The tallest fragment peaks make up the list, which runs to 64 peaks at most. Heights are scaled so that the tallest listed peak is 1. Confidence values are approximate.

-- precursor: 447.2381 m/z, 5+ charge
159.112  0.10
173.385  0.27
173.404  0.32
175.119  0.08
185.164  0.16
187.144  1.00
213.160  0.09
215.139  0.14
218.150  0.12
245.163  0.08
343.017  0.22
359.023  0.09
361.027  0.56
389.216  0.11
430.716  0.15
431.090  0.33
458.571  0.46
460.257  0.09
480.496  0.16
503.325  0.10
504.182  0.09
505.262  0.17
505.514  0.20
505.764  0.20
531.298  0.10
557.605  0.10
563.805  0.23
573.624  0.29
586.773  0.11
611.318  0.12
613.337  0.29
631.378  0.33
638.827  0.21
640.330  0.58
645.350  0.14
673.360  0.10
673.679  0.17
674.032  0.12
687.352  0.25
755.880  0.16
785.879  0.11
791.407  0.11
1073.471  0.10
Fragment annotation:
185.164 IV-CO internal
187.144 a2
213.160 IV internal
215.139 b2
218.150 y2
458.571 y14^3
503.325 y5
573.624 y17^3
611.318 y18^3
631.378 y7
638.827 y13^2
640.330 y19^3
673.360 y20^3
687.352 y14^2
755.880 y15^2
791.407 y16^2
Ranking: {"TIVSIHAHPDDEASKGAATIAK": "almost certain"}
Theoretical neutral mass: 2231.1546 Da
Cleavages seen: 11 of 21
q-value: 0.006
Source protein: Mycothiol S-conjugate amidase (mca1, A0A0D8FYB5)
Location: 7-28
Taxon: Ferrimicrobium acidiphilum
Measured neutral mass: 2231.154 Da

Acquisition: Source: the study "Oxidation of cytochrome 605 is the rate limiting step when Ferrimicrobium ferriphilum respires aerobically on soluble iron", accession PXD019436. The material is from Ferrimicrobium acidiphilum DSM 19497. Recorded for this sample: run type: fraction series; strain: DSM 19497; material: cells; fraction: basic reverse phase fraction 07. Digestion enzyme: trypsin. Precursors were fragmented using HCD; instrument: Orbitrap Fusion.